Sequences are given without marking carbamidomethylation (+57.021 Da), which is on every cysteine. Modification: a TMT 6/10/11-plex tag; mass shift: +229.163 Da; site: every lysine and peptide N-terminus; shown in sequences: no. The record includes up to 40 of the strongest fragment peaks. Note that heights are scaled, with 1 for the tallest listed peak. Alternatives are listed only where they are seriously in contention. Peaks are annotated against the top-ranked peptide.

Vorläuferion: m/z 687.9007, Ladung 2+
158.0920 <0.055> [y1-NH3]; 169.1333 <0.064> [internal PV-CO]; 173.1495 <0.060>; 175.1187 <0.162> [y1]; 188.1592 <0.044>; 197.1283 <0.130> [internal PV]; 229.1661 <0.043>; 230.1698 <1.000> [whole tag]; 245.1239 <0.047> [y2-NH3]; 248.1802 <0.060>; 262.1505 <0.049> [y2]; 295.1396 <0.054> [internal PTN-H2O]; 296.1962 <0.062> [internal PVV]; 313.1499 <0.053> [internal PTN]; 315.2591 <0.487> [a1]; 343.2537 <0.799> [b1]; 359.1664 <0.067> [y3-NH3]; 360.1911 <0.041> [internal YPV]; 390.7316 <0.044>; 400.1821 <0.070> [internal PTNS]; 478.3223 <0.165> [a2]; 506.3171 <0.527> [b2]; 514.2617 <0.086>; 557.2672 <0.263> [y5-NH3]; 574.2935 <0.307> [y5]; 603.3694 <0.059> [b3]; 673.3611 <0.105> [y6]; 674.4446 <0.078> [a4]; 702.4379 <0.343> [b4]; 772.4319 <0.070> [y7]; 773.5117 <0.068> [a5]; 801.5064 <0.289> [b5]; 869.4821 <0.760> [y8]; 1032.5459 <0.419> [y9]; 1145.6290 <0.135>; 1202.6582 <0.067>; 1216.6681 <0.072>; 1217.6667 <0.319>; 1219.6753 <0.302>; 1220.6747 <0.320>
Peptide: LYPVVPTNSR
P(correct): 0.99
Modified residues: only the fixed ones | Chemical formula: C60[13C]4H104N15[15N]O17 | Calculated monoisotopic mass: 1373.7870 Da | Backbone bonds with an ion: 7 of 9 | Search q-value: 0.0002 | Organism: Homo sapiens | Observed mass: 1373.787 Da

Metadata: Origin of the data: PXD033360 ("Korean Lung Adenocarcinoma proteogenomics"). Source species: Homo sapiens. Protein cleavage by trypsin. Note that the data were acquired on Q Exactive with HCD fragmentation.